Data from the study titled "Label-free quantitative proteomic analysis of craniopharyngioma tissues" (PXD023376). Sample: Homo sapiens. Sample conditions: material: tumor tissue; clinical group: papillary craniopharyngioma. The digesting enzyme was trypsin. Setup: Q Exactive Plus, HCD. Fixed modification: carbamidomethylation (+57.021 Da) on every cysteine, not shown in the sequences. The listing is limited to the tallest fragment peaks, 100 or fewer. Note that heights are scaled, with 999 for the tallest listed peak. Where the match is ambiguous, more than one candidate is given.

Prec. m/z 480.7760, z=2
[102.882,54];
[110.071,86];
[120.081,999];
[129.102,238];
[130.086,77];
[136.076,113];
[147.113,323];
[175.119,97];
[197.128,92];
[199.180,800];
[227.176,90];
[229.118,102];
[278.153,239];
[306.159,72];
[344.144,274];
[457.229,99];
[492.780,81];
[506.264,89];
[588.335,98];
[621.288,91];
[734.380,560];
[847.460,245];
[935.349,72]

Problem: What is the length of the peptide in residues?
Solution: The peptide has 8 residues.

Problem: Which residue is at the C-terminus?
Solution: Lysine (K)

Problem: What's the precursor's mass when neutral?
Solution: Take the m/z, subtract 1.00728, multiply what remains by 2, and you get 959.537 Da.

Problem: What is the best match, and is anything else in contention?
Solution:
1. ILLDDLMK	almost certain, 99%

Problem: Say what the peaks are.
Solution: [(129.102, "y1-H2O"), (130.086, "y1-NH3"), (147.113, "y1"), (199.180, "a2"), (227.176, "b2"), (229.118, "internal LD"), (278.153, "y2"), (344.144, "internal LDD"), (457.229, "internal LLDD"), (506.264, "y4"), (621.288, "y5"), (734.380, "y6"), (847.460, "y7")]

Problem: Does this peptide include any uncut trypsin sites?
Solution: Zero.